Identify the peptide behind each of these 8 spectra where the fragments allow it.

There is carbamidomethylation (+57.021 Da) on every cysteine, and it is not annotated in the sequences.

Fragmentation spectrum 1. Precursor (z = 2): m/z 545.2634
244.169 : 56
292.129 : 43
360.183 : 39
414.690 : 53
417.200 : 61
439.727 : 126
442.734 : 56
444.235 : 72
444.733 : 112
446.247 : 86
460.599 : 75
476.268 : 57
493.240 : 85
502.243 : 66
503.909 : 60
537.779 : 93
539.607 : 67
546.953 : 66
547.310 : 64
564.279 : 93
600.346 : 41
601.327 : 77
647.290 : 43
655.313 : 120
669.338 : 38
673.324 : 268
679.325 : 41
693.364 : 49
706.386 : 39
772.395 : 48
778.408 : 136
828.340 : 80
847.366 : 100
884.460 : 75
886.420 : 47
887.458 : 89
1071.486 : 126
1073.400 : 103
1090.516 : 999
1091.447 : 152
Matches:
1. SDK[+86.0368]ENWPK, 40%
Assignments: 244.17: y2 +PK, 673.32: y5 +ENW, 887.46: y6 +K[+86.0368], 444.24: y6^2, 417.20: b3 +SDK[+86.0368], 655.31: y5-18, 493.24: y7-17^2, 828.34: b6-18

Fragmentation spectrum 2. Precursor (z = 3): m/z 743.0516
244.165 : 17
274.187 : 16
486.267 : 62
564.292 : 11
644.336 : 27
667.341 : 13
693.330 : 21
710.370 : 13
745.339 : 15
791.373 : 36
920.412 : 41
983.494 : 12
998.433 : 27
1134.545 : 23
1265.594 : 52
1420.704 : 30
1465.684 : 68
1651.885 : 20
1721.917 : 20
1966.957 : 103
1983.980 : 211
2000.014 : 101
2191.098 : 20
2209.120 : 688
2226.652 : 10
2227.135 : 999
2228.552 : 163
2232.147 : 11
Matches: unknown

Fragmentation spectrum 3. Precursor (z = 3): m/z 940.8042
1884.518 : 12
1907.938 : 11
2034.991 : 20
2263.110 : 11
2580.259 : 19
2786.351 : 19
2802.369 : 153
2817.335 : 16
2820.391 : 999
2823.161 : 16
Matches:
1. QLTSENLQSK[+72.0211]TTGLHVTEYEDNLK, 25%
2. QLTSENLQSKTTGLHVTEYEDNLK[+72.0211], 5%
The fragments leave the site open.
Assignments (first sequence): 2034.99: y17, 2820.39: parent

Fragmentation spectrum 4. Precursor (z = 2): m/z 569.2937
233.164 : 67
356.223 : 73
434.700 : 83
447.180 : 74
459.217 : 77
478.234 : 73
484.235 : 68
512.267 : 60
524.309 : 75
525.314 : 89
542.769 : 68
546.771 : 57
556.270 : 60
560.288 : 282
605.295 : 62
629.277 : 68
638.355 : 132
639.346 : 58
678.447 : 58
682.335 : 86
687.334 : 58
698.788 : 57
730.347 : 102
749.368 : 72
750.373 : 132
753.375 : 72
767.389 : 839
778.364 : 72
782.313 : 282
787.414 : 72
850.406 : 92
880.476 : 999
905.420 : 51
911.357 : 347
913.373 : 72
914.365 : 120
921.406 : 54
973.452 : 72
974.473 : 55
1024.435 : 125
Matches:
1. EQIENYK[+86.0368]K, 75%
2. EQIENYKK[+86.0368], 10%
The fragments leave the site open.
Assignments (first sequence): 524.31: y3 +YK[+86.0368]K, 638.36: y4 +N, 767.39: y5 +E, 880.48: y6 +I, 749.37: y5-18, 750.37: y5-17, 973.45: b7-18, 560.29: parent-18^2

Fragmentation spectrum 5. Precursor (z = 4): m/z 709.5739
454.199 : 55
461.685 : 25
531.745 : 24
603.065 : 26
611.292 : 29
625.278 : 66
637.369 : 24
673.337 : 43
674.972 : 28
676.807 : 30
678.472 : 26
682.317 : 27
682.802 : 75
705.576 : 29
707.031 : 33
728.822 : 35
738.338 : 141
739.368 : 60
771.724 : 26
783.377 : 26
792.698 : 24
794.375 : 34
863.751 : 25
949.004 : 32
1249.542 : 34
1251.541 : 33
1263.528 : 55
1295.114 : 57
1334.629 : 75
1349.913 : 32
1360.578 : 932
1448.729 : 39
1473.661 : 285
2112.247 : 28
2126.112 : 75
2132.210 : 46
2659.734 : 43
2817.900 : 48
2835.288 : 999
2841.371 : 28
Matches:
1. MDK[+86.0368]EETKDWILPSDYDHAEAEAR, 30%
2. MDKEETK[+86.0368]DWILPSDYDHAEAEAR, 10%
The fragments leave the site open.
Assignments (first sequence): 783.38: y7, 1263.53: y11, 1360.58: y12 +P, 454.20: y12^3, 1473.66: y13 +L, 1295.11: y21^2, 863.75: y21^3, 1249.54: b9, 625.28: b9^2, 728.82: y13-17^2, 2835.29: parent

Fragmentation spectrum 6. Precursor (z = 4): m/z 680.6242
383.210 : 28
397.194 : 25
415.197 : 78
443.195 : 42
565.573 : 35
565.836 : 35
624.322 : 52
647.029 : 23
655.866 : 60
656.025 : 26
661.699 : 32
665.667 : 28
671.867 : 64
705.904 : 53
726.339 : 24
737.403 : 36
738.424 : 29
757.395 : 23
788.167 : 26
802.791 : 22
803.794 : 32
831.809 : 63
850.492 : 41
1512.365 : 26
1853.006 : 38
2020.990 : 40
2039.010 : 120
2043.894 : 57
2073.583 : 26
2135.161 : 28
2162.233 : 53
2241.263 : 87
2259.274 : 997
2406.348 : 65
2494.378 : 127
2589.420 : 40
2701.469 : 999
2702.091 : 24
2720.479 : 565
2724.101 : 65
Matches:
1. EPSFPDVQHGVLIHK[+86.0368]VILGSPAHR, 30%
Assignments: 383.21: y3 +AHR, 624.32: y6 +GSP, 737.40: y7 +L, 850.49: y8 +I, 2162.23: y19, 2259.27: y20 +P, 2406.35: y21 +F, 802.79: y21^3, 831.81: y22^3 +S, 661.70: b17^3, 2241.26: y20-18, 443.20: b4-18, 2135.16: b19-18

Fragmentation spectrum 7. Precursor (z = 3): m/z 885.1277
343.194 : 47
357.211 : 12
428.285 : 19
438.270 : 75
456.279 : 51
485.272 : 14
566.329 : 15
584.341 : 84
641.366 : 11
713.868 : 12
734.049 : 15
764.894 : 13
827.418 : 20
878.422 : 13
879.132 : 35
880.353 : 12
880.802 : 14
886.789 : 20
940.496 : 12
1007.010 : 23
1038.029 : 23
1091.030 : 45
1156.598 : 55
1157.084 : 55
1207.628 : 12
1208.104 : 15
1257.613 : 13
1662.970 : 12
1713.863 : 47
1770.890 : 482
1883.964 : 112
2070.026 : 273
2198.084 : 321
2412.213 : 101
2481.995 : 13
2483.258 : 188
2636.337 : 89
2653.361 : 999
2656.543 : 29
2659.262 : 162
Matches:
1. AVATLQGEGLSVTGIVCHVGK[+86.0368]AEDR, 30%
Assignments: 713.87: y12^2, 1713.86: y15 +SVT, 1883.96: y17 +GL, 1007.01: y18^2 +E, 2070.03: y19 +G, 2198.08: y20 +Q, 2412.21: y22 +TL, 2483.26: y23 +A, 343.19: b4, 456.28: b5 +L, 584.34: b6 +Q, 641.37: b7 +G, 827.42: b9 +EG, 940.50: b10 +L, 1091.03: y20-17^2, 438.27: b5-18, 566.33: b6-18, 428.29: a5, 879.13: parent-18^3, 2653.36: parent, 357.21: internal GLSV

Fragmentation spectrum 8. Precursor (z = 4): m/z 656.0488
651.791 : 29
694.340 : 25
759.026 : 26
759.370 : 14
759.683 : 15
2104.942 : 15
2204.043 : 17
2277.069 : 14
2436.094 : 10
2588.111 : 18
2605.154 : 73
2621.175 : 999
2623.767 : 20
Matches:
1. WCAVSEHENTK[+86.0368]CISFRDHMK, 30%
2. WCAVSEHENTKCISFRDHMK[+86.0368], 5%
The fragments leave the site open.
Assignments (first sequence): 2104.94: y16, 2204.04: y17 +V, 759.03: y18^3 +A, 651.79: parent-17^4, 2621.18: parent

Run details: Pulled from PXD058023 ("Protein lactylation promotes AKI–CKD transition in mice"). The sample analysed here came from Mus musculus. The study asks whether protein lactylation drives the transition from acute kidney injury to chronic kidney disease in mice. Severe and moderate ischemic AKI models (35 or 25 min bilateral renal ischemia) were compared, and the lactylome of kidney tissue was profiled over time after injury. Cleaved with trypsin. The experiment used timsTOF Pro as its mass spectrometer. Fragment peaks have been charge-reduced to 1+ wherever their charge could be determined.